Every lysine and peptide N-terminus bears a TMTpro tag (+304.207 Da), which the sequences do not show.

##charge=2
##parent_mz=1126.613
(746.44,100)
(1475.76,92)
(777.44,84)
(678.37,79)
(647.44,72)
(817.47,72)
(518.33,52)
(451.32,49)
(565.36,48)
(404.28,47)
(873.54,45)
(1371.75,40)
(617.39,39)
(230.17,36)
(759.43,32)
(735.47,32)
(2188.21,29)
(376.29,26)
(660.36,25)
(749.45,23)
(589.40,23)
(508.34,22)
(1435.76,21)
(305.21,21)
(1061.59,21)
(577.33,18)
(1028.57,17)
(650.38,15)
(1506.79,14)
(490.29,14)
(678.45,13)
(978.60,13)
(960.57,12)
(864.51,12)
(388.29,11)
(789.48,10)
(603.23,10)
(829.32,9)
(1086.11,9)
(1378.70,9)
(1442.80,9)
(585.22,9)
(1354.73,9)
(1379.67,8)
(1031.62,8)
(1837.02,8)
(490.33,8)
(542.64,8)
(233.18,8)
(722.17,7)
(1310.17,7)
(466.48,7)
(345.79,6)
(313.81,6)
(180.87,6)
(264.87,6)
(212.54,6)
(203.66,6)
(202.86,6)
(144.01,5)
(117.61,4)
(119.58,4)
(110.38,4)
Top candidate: VNVEAPNVNM[+15.9949]EGLGGK
Match confidence: 0.99
Elemental formula: C84[13C]14H164N22[15N]4O31S
Calculated mass: 2251.2128 Da
Cleavages seen: 12 of 15
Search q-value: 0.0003
Protein: AHNAK nucleoprotein (Ahnak, E9Q616)
Location: 665-680
Taxon: Mus musculus
Observed mass: 2251.211 Da
Order taken from the database: P6-N7, V8-M10
Fragment annotation: 305.21 = intact tag, 376.29 = a1, 404.28 = b1, 451.32 = y1, 490.33 = a2, 508.34 = y2, 518.33 = b2, 565.36 = y3, 589.40 = a3, 617.39 = b3, 678.45 = y4, 735.47 = y5, 746.44 = b4, 789.48 = a5, 817.47 = b5, 864.51 = y6, 1028.57 = b7, 1061.59 = y8-64, 1371.75 = y11-64, 1435.76 = y11, 1442.80 = y12-64, 1506.79 = y12

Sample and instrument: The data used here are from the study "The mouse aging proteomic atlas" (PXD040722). Material from Mus musculus was analysed. The sample: strain: C57BL/6J; genotype: wild type; mixed in run: ages 6, 15, 24 and 30 months. Enzyme: trypsin. Acquisition instrument: Orbitrap Fusion Lumos.